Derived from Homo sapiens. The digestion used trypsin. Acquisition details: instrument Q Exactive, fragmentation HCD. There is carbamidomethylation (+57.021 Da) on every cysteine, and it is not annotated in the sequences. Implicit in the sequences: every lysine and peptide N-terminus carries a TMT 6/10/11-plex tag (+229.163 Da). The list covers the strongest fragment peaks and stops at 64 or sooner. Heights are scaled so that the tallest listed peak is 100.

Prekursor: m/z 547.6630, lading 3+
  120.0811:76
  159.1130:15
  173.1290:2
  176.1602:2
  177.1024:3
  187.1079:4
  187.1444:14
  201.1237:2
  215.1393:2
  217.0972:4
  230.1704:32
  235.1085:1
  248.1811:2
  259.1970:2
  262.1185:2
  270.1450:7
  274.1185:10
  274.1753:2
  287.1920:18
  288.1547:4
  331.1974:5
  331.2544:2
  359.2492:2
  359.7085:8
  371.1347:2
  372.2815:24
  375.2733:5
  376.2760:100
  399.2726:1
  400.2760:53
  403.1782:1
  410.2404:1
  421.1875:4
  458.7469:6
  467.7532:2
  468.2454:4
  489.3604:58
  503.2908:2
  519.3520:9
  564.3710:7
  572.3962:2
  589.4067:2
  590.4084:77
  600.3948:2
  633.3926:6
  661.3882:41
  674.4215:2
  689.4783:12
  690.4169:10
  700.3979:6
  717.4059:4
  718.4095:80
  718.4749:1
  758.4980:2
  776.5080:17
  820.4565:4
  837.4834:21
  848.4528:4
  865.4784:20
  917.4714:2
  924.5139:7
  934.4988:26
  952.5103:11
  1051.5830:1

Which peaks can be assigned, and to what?
376.2760,y1 +K
489.3604,y2 +L
590.4084,y3 +T
689.4783,y4 +V
776.5080,y5 +S
287.1920,b1 +G
400.2760,b2 +I
661.3882,b4 +FN
718.4095,b5 +G
865.4784,b6 +F
952.5103,b7 +S
1051.5830,b8 +V
359.2492,y1-NH3
572.3962,y3-H2O
758.4980,y5-H2O
700.3979,b5-H2O
848.4528,b6-NH3
934.4988,b7-H2O
259.1970,a1
372.2815,a2
519.3520,a3
633.3926,a4
690.4169,a5
837.4834,a6
924.5139,a7
159.1130,internal-SV-CO
173.1290,internal-VT-CO
187.1079,internal-SV
187.1444,internal-TL-CO
201.1237,internal-VT
215.1393,internal-TL
217.0972,internal-FS-H2O
235.1085,internal-FS
262.1185,internal-FN
270.1450,internal-SVT-H2O
288.1547,internal-SVT
120.0811,Imm-F
230.1704,intact tag

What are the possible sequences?
GIFNGFSVTLK 0.99

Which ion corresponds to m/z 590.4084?
The peak at m/z 590.4084 comes from y3, that is, the last 3 residues (TLK), charge 1+.

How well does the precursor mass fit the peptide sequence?
Theoretical m/z 547.6641; mass error -1.9 ppm.

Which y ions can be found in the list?
y1, y2, y3, y4 and y5.